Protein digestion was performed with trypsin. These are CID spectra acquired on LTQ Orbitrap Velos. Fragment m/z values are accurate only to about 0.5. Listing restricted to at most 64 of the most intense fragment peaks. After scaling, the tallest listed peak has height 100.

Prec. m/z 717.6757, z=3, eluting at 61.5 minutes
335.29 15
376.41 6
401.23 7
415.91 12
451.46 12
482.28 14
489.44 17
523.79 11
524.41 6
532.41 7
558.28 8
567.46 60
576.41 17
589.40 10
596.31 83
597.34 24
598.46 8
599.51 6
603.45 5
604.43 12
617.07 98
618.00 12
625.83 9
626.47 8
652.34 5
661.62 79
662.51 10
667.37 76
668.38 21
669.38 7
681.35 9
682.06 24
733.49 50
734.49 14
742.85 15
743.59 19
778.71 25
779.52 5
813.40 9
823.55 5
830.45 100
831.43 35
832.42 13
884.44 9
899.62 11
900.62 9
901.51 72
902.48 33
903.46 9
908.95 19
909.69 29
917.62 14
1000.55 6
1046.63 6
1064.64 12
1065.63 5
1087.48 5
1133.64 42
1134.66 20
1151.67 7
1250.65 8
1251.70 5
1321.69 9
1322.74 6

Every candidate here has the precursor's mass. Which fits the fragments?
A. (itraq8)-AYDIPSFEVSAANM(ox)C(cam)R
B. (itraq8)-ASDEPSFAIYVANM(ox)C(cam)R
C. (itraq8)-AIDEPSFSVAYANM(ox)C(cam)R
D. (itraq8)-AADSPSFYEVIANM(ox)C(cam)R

C, namely (itraq8)-AIDEPSFSVAYANM(ox)C(cam)R.

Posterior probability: 99%
Identified fragments:
335.29  y2
482.28  y3
596.31  y4
667.37  y5
830.45  y6
901.51  y7
451.46  y7^2+
1000.55  y8
1087.48  y9
1321.69  y11
376.41  b1
489.44  b2
604.43  b3
733.49  b4
917.62  b6
1064.64  b7
1151.67  b8
1250.65  b9
625.83  b9^2+
742.85  b11^2+
778.71  b12^2+
908.95  b14^2+
813.40  y6-NH3
884.44  y7-NH3
899.62  b6-H2O
1046.63  b7-H2O
1133.64  b8-H2O
567.46  b8-H2O^2+
617.07  b9-H2O^2+
415.91  y6^2+ or b5^2+
576.41  a3 or b8^2+
661.62  b10^2+ or y11^2+
597.34  y4 M+1
668.38  y5 M+1
734.49  b4 M+1
831.43  y6 M+1
902.48  y7 M+1
1065.63  b7 M+1
1134.66  b8-H2O M+1
1251.70  b9 M+1
1322.74  y11 M+1